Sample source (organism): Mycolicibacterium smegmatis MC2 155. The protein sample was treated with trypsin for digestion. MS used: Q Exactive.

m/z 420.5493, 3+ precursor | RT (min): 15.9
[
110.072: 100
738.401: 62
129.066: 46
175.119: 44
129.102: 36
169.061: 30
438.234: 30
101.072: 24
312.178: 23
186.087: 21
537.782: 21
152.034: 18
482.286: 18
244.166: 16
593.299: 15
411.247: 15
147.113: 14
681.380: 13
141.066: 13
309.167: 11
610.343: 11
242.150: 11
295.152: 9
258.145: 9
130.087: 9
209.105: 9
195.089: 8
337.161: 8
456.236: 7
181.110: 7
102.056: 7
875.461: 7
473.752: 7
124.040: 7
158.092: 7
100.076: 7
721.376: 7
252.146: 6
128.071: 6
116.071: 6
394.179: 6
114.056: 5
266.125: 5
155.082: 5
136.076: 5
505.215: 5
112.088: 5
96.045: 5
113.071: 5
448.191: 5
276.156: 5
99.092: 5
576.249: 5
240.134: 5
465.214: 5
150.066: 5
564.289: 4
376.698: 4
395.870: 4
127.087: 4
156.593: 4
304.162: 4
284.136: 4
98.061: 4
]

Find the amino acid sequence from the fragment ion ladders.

With a charge of 3+, the precursor at m/z 420.5493 amounts to 1258.626 Da as a neutral molecule.

y series, C-terminal residue first, counted from water plus a proton (19.018):
y1 175.119: +156.101 = R
y2 312.178: +137.059 = H
y3 411.247: +99.069 = V
y4 482.286: +71.039 = A
y5 610.343: +128.057 = Q
y6 681.380: +71.037 = A
y7 738.401: +57.021 = G
y8 875.461: +137.060 = H
Interval from the last y ion to the full peptide (MH+): 384.17 = a gap of unknown composition

Result: {384.17}HGAQAVHR, incomplete where a mass is shown.

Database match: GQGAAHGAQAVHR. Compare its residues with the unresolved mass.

384.17 = GQGAA (calculated 384.176)
Its calculated mass is 1258.628 Da, and the precursor gives 1258.626.

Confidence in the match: 99%
Interpreted peaks:
m/z 175.119: y1
m/z 312.178: y2
m/z 156.593: y2++
m/z 411.247: y3
m/z 482.286: y4
m/z 610.343: y5
m/z 681.380: y6
m/z 738.401: y7
m/z 875.461: y8
m/z 438.234: y8++
m/z 473.752: y9++
m/z 537.782: y11++
m/z 186.087: b2
m/z 295.152: y2-NH3
m/z 721.376: y7-NH3
m/z 593.299: y12-NH3++
m/z 169.061: b2-NH3
m/z 505.215: b6-NH3
m/z 158.092: a2
m/z 129.066: internal-GA
m/z 181.110: internal-AH-CO
m/z 195.089: internal-HG
m/z 209.105: internal-AH
m/z 266.125: internal-AHG
m/z 337.161: internal-GAAH
m/z 101.072: immonium Q
m/z 110.072: immonium H
m/z 112.088: immonium R-NH3